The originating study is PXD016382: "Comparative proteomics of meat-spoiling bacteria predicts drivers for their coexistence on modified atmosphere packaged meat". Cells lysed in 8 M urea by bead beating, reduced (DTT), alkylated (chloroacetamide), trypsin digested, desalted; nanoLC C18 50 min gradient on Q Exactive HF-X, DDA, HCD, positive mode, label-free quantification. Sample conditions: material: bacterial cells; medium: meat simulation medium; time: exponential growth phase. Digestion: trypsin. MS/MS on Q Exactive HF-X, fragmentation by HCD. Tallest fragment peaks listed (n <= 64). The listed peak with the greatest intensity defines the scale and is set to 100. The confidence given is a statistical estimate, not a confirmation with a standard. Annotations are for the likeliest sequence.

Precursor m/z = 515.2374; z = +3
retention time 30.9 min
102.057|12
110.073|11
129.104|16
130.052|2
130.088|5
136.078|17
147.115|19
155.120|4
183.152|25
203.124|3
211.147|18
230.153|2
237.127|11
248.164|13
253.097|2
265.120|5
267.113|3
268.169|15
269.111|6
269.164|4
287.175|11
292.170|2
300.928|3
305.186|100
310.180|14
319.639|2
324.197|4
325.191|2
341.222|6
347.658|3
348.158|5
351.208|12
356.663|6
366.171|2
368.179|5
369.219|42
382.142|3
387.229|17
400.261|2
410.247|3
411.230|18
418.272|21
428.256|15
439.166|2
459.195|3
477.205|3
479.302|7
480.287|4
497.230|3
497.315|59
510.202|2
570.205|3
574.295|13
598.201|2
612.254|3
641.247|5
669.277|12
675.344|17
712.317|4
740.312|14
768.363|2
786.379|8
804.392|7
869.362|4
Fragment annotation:
- 147.12: y1
- 310.18: y2
- 411.23: y3
- 574.30: y4
- 675.34: y5
- 804.39: y6
- 368.18: b3
- 497.23: b4
- 612.25: b5
- 669.28: b6
- 740.31: b7
- 869.36: b8
- 129.10: y1-H2O
- 130.09: y1-NH3
- 292.17: y2-H2O
- 786.38: y6-H2O
- 203.12: a2
- 712.32: a7
- 348.16: internal-TYT-H2O
- 366.17: internal-TYT
- 382.14: internal-HEN[Deamidated]
- 439.17: internal-HEN[Deamidated]G
- 102.06: imm E
- 110.07: imm H
- 136.08: imm Y
Ranked matches:
- VMHEN[Deamidated]GAETYTYK (very strong)
Modified residues: deamidation on N5
Elemental formula: C67H98N16O24S
Theoretical neutral mass: 1542.6661 Da
Precursor mass error: +15.7 ppm
Intensity explained: 33%
Backbone bonds with an ion: 10 of 12
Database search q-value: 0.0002
Protein match: Dihydrolipoyl dehydrogenase (lpdA, A0A1D2LH46)
Protein positions: 129-141